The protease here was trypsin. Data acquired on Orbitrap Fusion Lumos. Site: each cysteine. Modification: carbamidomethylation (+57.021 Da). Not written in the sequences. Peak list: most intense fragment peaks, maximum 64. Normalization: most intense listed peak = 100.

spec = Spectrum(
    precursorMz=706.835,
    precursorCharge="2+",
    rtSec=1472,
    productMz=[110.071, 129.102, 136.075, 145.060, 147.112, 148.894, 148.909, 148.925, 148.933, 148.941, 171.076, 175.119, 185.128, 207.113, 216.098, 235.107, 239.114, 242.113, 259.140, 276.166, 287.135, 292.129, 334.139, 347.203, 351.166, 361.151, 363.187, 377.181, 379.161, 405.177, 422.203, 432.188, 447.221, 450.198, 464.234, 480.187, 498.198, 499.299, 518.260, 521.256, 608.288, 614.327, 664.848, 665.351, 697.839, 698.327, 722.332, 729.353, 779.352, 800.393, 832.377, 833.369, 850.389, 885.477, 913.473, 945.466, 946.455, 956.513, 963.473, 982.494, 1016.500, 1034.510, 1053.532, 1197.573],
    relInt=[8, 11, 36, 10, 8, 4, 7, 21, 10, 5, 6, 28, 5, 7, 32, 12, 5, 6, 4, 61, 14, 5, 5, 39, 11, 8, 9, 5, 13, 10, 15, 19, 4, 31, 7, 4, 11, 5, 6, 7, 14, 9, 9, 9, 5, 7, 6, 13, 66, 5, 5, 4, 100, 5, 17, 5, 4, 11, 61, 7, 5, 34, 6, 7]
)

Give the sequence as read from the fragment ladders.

With a charge of 2+, the precursor at m/z 706.835 amounts to 1411.655 Da as a neutral molecule.

From a start of water plus a proton (19.018), the y ions read from the C-terminal end:
y1 147.112: +128.094 = K
y3 363.187: +216.075 = perhaps D + T, or E + S (order unknown)
y4 464.234: +101.047 = T
y5 521.256: +57.022 = G
y6 608.288: +87.032 = S
y7 722.332: +114.044 = N
y8 779.352: +57.020 = G
y9 850.389: +71.037 = A
y10 963.473: +113.084 = L/I
y11 1034.510: +71.037 = A
y12 1197.573: +163.063 = Y
From the end of the y ladder to the whole peptide (MH+): 215.09 = perhaps N + T, or Q + S (order unknown)

b series read N-terminus first; origin at a proton (1.007):
b2 145.060: +144.053 = perhaps G + S (order unknown)
b3 216.098: +71.038 = A
b4 379.161: +163.063 = Y
b5 450.198: +71.037 = A

Result: [144.053 Da]AYALAGNSGT[216.075 Da]K, incomplete where a mass is shown. L is written for L/I.

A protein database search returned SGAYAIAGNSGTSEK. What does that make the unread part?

144.053: SG, 144.053 by calculation
216.075: SE, 216.075 by calculation
Calculated mass 1411.658 Da; observed 1411.655 Da.

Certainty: 99%
Fragment ions:
ion	m/z
y1	147.112
y3	363.187
y4	464.234
y5	521.256
y6	608.288
y7	722.332
y8	779.352
y9	850.389
y10	963.473
y11	1034.510
y12	1197.573
b2	145.060
b3	216.098
b4	379.161
b5	450.198
y1-H2O	129.102
y9-H2O	832.377
y9-NH3	833.369
y10-H2O	945.466
y10-NH3	946.455
y11-H2O	1016.500
b4-H2O	361.151
b5-H2O	432.188
a4	351.166
a5	422.203
prec-NH3 2+	698.327
int AI	185.128
int AY-CO	207.113
int AY	235.107
int GAY	292.129
imm(Y)	136.075